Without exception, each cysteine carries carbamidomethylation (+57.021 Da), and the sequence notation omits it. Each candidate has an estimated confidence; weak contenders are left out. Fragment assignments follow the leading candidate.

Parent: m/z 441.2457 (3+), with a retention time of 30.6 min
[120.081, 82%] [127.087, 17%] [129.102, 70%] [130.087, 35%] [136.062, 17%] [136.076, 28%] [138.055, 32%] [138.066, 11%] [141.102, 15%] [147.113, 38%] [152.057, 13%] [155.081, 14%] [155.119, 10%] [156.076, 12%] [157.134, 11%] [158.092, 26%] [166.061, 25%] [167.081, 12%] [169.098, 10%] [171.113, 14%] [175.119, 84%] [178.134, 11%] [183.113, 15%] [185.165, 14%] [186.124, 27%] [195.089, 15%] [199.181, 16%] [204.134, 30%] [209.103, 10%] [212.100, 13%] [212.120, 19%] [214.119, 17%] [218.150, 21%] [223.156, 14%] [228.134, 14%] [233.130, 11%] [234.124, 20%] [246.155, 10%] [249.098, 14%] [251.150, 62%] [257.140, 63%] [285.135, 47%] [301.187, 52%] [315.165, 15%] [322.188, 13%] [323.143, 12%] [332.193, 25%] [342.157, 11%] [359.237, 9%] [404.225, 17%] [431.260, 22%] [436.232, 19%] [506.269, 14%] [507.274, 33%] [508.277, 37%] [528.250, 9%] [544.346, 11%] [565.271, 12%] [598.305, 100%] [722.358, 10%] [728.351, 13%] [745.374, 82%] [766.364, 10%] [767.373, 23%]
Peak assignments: 147.113 -> y1 +K | 218.150 -> y2 +A | 332.193 -> y3 +N | 431.260 -> y4 +V | 544.346 -> y5 +L | 251.150 -> b2 +LH | 322.188 -> b3 +A | 436.232 -> b4 +N | 565.271 -> b5 +E | 129.102 -> y1-H2O | 130.087 -> y1-NH3 | 315.165 -> y3-NH3 | 223.156 -> a2
Best candidate: LHANENVLVNAK, 0.99
Calculated mass: 1320.7150 Da | Mass error: +0.2 ppm | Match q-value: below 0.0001 | Stretches of unproven order: L1-H2, N6-V7

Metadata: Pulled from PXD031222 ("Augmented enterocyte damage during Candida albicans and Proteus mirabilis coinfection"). Species listed for the study: Candida albicans and Proteus mirabilis HI4320. Sample conditions: strain: HI4320; medium: KBM cell culture medium; treatment: none (unconditioned medium); time: 5 h. Digestion of the proteins employed trypsin. Acquired on Q Exactive HF.